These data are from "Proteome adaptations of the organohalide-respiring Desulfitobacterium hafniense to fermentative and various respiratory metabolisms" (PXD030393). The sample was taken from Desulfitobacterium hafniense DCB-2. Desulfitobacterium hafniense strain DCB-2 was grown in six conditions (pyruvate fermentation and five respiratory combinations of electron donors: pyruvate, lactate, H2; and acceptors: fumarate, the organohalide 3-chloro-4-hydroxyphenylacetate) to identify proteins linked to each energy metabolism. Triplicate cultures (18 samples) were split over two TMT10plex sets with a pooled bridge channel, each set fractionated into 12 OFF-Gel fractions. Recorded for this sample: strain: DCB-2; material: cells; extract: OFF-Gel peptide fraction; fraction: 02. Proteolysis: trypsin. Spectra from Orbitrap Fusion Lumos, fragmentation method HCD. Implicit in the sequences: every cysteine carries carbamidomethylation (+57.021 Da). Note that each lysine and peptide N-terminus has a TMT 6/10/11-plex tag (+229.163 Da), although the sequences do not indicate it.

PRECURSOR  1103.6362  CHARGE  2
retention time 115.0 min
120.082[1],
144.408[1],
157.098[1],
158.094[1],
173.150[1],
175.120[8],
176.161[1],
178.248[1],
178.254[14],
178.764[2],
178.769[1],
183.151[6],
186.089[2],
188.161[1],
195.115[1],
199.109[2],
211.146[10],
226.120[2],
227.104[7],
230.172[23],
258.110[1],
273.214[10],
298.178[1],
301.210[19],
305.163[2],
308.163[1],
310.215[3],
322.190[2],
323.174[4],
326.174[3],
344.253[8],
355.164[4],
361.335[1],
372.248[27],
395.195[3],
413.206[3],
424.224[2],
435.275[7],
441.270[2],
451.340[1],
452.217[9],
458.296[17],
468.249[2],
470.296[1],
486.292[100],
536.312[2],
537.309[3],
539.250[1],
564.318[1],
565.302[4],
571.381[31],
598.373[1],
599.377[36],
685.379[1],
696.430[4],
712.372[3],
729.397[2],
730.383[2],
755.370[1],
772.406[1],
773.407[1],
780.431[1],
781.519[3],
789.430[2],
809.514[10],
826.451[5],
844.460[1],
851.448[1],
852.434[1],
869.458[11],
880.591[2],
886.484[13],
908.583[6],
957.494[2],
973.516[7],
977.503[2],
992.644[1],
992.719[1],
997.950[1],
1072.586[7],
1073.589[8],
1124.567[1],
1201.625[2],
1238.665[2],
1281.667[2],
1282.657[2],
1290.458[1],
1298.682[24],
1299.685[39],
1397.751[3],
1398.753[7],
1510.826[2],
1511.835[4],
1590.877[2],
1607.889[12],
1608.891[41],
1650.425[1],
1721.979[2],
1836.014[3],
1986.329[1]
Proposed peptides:
1. AANIPLVPEVSPPQELFR | almost certain
Chemical formula: C99[13C]4H165N24[15N]O28
Calculated mass: 2205.2360 Da
Mass error: +9.9 ppm
Intensity explained: 74%
Backbone bonds with an ion: 16 of 17
Organism: Desulfitobacterium hafniense
Measured neutral mass: 2205.258 Da
Annotated peaks: 120.082 = imm(F); 158.094 = y(1)-NH3; 175.120 = y(1); 183.151 = internal IP-CO; 186.089 = internal AN; 195.115 = internal PP; 199.109 = internal PE-CO; 211.146 = internal IP; 226.120 = internal PQ; 227.104 = internal PE; 230.172 = intact tag; 258.110 = internal QE; 273.214 = a(1); 301.210 = b(1); 305.163 = y(2)-NH3; 308.163 = internal VPE-H2O; 310.215 = internal PLV; 322.190 = y(2); 323.174 = internal PPQ; 326.174 = internal VPE; 344.253 = a(2); 355.164 = internal PQE; 372.248 = b(2); 413.206 = internal PEVS; 435.275 = y(3); 452.217 = internal PPQE; 458.296 = a(3); 468.249 = internal PQEL; 486.292 = b(3); 536.312 = internal PLVPE; 564.318 = y(4); 565.302 = internal PPQEL; 571.381 = a(4); 599.377 = b(4); 696.430 = b(5); 712.372 = internal PPQELF; 772.406 = y(6)-NH3; 781.519 = a(6); 789.430 = y(6); 809.514 = b(6); 869.458 = y(7)-NH3; 880.591 = a(7); 886.484 = y(7); 908.583 = b(7); 973.516 = y(8); 1072.586 = y(9); 1073.589 = y(9) isotope; 1201.625 = y(10); 1281.667 = y(11)-NH3; 1298.682 = y(11); 1397.751 = y(12); 1510.826 = y(13); 1590.877 = y(14)-NH3; 1607.889 = y(14)